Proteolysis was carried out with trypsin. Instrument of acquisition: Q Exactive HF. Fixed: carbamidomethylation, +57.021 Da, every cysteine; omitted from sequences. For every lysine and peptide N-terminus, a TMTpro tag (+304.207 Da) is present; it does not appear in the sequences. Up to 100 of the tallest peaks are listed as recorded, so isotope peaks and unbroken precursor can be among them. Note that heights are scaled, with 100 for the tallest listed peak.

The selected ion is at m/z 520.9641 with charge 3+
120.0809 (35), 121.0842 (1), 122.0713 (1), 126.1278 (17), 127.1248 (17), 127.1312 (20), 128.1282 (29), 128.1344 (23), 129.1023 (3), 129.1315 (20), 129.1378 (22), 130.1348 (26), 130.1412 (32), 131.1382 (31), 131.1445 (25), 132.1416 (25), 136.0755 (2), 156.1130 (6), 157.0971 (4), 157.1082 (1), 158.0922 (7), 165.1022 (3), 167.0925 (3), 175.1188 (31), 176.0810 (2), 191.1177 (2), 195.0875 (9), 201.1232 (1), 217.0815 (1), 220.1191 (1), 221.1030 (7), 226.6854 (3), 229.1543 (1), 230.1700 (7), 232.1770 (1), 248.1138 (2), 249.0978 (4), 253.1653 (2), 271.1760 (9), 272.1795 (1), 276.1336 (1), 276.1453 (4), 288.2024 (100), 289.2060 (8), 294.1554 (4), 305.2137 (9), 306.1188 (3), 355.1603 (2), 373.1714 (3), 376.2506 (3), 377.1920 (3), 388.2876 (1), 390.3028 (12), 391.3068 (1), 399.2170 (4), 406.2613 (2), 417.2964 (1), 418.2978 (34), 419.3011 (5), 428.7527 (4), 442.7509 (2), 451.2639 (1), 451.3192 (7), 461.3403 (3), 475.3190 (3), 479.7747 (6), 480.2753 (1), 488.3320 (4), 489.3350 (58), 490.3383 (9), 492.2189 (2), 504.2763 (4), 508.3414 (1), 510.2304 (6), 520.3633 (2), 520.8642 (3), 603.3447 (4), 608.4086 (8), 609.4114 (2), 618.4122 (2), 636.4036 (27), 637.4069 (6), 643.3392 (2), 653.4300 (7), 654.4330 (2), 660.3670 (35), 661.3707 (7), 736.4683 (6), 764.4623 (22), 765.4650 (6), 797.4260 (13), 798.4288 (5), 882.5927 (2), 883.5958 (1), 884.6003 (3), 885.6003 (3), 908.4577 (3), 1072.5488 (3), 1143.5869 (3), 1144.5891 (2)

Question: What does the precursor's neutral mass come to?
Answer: With 1.00728 as the proton mass, (m/z − 1.00728) × 3 = 1559.870 Da.

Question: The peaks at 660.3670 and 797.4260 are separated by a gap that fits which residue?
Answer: Delta = 137.0590; match: histidine (H) (residue mass 137.0589).

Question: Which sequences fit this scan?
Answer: IAFQHGVTDLR
Confidence: very high

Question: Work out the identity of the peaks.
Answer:
  175.12 y1+
  288.20 y2+
  504.28 y4+
  603.34 y5+
  660.37 y6+
  797.43 y7+
  399.22 y7++
  1072.55 y9+
  1143.59 y10+
  418.30 b1+
  489.34 b2+
  636.40 b3+
  764.46 b4+
  451.26 b5++
  479.77 b6++
  157.11 y1-H2O+
  158.09 y1-NH3+
  271.18 y2-NH3+
  643.34 y6-NH3+
  908.46 y8-NH3+
  442.75 b5-NH3++
  390.30 a1+
  461.34 a2+
  608.41 a3+
  736.47 a4+
  129.10 int(GV-CO)
  157.10 int(GV)
  167.09 int(HG-CO)
  195.09 int(HG)
  201.12 int(VT)
  217.08 int(TD)
  276.13 int(FQ)
  294.16 int(HGV)
  373.17 int(GVTD)
  120.08 imm F
  305.21 cleaved tag
  126.13 tag reporter
  127.12 tag reporter
  127.13 tag reporter
  128.13 tag reporter
  128.13 tag reporter
  129.13 tag reporter
  129.14 tag reporter
  130.13 tag reporter
  130.14 tag reporter
  131.14 tag reporter
  131.14 tag reporter
  132.14 tag reporter
  121.08 imm F isotope
  272.18 y2-NH3+ isotope
  289.21 y2+ isotope
  391.31 a1+ isotope
  419.30 b1+ isotope
  480.28 b6++ isotope
  490.34 b2+ isotope
  609.41 a3+ isotope
  637.41 b3+ isotope
  661.37 y6+ isotope
  765.47 b4+ isotope
  798.43 y7+ isotope
  1144.59 y10+ isotope

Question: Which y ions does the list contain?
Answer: y1, y2, y4, y5, y6, y7, y9 and y10.

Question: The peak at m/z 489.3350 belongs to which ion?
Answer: At m/z 489.3350 the ion is b2+, which denotes the first 2 residues (IA), charge 1+.

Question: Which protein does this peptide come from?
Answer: Myosin-binding protein C, cardiac-type (Mybpc3, Q3UIK0), residues 340 to 350.